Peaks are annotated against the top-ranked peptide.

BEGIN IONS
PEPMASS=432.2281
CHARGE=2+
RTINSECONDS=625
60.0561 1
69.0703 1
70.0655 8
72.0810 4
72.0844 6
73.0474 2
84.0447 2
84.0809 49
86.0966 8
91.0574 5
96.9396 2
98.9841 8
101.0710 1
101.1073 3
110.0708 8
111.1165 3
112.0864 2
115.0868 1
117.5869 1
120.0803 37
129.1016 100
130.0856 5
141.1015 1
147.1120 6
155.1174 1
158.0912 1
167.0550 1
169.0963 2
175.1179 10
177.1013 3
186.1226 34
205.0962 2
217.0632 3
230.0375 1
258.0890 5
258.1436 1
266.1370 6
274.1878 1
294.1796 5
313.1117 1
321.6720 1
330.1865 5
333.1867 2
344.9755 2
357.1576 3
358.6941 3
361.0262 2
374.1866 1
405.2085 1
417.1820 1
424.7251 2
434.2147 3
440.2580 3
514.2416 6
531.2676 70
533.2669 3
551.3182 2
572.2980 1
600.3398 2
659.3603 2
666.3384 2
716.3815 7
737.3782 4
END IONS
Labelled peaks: [(175.1179, "y1 +R"), (274.1878, "y2 +V"), (434.2147, "y3 +C[Carbamidomethyl]"), (531.2676, "y4 +P"), (266.1370, "y4^2"), (659.3603, "y5 +K"), (330.1865, "y5^2"), (716.3815, "y6 +G"), (358.6941, "y6^2"), (205.0962, "b2 +FG"), (333.1867, "b3 +K"), (158.0912, "y1-17"), (514.2416, "y4-17"), (321.6720, "y5-17^2"), (177.1013, "a2"), (357.1576, "int(PC[Carbamidomethyl]V)"), (70.0655, "imm. P"), (72.0810, "imm. V"), (84.0809, "imm. K-17"), (101.1073, "imm. K"), (112.0864, "imm. R-17"), (120.0803, "imm. F")]
Suggested sequence: FGKPC[Carbamidomethyl]VR
Posterior probability: 99%
Modifications: carbamidomethylation on C5
Molecular formula: C38H62N12O9S
Precursor mass error: -7.7 ppm
Matched intensity: 49%
Cleavages seen: 6 of 6
From protein: DUF433 domain-containing protein (NITMOv2_3592, A0A0K2GGM4)
Residues: 15-21
Residues whose order the peaks leave open: none

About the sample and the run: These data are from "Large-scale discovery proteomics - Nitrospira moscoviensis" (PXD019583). The sample comes from Nitrospira moscoviensis. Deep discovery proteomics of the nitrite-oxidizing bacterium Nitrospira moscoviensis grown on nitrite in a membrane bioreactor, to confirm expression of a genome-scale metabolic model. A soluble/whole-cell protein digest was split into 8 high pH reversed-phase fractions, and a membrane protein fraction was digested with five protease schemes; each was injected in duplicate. Conditions of this sample: run type: fraction series; strain: M-1; genome: NZ_CP011801.1; material: cells; medium: NOB mineral salts medium with nitrite; setting: membrane bioreactor, steady state; extract: soluble protein fraction, high pH reversed-phase fractionated; fraction: high pH fraction 4. Protein cleavage by trypsin. Acquired on Q Exactive.